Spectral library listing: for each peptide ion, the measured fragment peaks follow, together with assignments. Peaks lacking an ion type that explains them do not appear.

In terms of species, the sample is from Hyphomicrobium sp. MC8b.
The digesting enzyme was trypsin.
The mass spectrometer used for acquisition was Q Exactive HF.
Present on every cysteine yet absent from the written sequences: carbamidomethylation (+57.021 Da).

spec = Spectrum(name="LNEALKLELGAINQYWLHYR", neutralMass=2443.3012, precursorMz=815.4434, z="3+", peakList={175.119: (58, "y1+"), 201.087: (8, "internal-EA"), 211.108: (24, "b2-NH3+"), 228.135: (51, "b2+"), 242.150: (8, "internal-LGA"), 242.186: (9, "internal-LK"), 243.109: (14, "internal-NQ"), 243.136: (17, "internal-LE"), 244.093: (19, "internal-NE"), 301.130: (8, "internal-HY"), 315.130: (31, "internal-NEA"), 338.182: (27, "y2+"), 357.179: (29, "b3+"), 411.188: (22, "b4-NH3+"), 428.215: (21, "b4+"), 458.216: (18, "y3-NH3+"), 475.241: (63, "y3+"), 588.327: (57, "y4+"), 774.404: (100, "y5+"), 782.467: (8, "b7+"), 911.517: (8, "b8+"), 937.470: (69, "y6+"), 1024.608: (9, "b9+"), 1048.504: (23, "y7-NH3+"), 1065.527: (41, "y7+"), 1081.629: (7, "b10+"), 1135.630: (8, "b11-NH3+"), 1152.669: (29, "b11+"), 1162.544: (24, "y8-NH3+"), 1179.570: (87, "y8+"), 1292.645: (21, "y9+"), 1363.700: (8, "y10+"), 1420.710: (25, "y11+")})
Assignment confidence: very strong